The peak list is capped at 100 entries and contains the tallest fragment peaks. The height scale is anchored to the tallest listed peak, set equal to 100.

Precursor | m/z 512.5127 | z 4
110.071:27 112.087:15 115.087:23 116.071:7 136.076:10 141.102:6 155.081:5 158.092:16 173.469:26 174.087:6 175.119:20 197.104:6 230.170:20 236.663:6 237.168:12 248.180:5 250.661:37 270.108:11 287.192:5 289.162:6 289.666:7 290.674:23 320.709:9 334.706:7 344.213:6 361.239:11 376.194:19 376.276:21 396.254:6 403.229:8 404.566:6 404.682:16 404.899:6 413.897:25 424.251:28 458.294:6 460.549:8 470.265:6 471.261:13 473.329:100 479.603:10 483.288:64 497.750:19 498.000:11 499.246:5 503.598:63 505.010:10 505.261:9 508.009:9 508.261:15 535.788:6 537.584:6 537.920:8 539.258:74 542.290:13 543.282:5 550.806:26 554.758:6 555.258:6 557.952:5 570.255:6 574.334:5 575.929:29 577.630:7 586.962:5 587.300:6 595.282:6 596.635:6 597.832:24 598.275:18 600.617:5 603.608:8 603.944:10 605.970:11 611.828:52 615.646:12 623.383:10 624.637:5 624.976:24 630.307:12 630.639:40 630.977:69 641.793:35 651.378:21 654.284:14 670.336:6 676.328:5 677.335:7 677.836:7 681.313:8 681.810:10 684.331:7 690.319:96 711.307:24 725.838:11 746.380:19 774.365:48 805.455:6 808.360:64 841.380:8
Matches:
1) (tmt)-GGRPAPSSSGRPGDYSGGR - high, 99%
Modified residues: a TMT 6/10/11-plex tag on the N-terminus | Formula: C81[13C]4H136N29[15N]O29 | Theoretical neutral mass: 2046.0194 Da | Bonds covered: 17 of 18 | Source protein: Transcription elongation factor SPT5 (CTHT_0018030, G0S2P9) | Residues: 807-825 | Organism: Chaetomium thermophilum | Observed mass: 2046.022 Da
What each peak is:
immonium R-NH3: 112.087
immonium Y: 136.076
PG internal: 155.081
y1-NH3: 158.092
y1: 175.119
whole tag: 230.170
b3^2: 250.661
PGD internal: 270.108
b1: 287.192
y3: 289.162
b4-NH3^2: 290.674
b5^2: 334.706
b2: 344.213
y4: 376.194
y8^2: 404.682
b11^3: 413.897
y14^3: 460.549
b8^2: 470.265
b3-NH3: 483.288
b14^3: 503.598
precursor-H2O^4: 508.009
precursor-NH3^4: 508.261
y5: 539.258
b10^2: 542.290
y11^2: 554.758
y11^2 M+1: 555.258
b15^3: 557.952
b16^3: 586.962
b16^3 M+1: 587.300
y12^2: 598.275
b17^3: 605.970
b11-NH3^2: 611.828
b18^3: 624.976
y13^2: 641.793
b5-NH3: 651.378
y6: 654.284
y14-H2O^2: 681.313
y14-NH3^2: 681.810
y14^2: 690.319
y7: 711.307
y15^2: 725.838
b14-NH3^2: 746.380
y16^2: 774.365
y8: 808.360

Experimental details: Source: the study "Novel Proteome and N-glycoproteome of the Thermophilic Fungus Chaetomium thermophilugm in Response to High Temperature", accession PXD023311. Sample species: Thermochaetoides thermophila. Experimental condition: strain: CGMCC 3.17990; material: mycelium; medium: CCM medium; time: 3 days growth; temperature: 30, 50 and 55 °C mixed in one TMT set; fraction: 3. Cleavage enzyme: trypsin. Instrument and fragmentation method: Q Exactive Plus, HCD.